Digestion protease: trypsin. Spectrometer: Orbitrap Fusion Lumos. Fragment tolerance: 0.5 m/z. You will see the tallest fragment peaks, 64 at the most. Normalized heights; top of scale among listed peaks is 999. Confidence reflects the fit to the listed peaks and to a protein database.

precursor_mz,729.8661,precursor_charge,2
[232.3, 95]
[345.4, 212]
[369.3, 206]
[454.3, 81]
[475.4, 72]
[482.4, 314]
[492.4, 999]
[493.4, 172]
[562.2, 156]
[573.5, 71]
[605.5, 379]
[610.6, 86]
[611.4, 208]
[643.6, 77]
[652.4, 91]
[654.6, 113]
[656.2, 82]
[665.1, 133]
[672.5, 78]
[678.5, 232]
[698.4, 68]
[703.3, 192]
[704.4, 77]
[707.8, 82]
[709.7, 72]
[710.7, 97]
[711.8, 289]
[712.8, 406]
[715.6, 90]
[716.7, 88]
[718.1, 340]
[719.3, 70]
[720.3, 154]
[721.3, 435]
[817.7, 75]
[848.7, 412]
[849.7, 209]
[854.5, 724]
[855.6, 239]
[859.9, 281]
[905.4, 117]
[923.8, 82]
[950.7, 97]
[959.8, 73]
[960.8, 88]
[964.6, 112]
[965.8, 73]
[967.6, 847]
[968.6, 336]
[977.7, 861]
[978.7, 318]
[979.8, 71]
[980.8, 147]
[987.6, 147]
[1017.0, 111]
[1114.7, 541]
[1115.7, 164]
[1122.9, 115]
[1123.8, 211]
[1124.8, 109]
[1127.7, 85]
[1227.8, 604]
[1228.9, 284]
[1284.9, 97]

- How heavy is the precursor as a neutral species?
  M = (m/z − 1.00728) × 2 = 1457.718 Da.

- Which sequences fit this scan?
  [Gln->pyro-Glu]-QQEIENEIFLGR (prob. 99%)

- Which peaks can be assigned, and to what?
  {"y2": 232.3, "y3": 345.4, "b3": 369.3, "a4": 454.3, "y4-17": 475.4, "b4": 482.4, "y4": 492.4, "y4+i": 493.4, "y5": 605.5, "y10^2": 610.6, "b5": 611.4, "precursor-18^2": 721.3, "y7": 848.7, "y7+i": 849.7, "b7": 854.5, "b7+i": 855.6, "y8-18": 959.8, "b8": 967.6, "b8+i": 968.6, "y8": 977.7, "y8+i": 978.7, "b9": 1114.7, "b9+i": 1115.7, "b10": 1227.8, "b10+i": 1228.9}

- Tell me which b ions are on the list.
  b3, b4, b5, b7, b8, b9 and b10.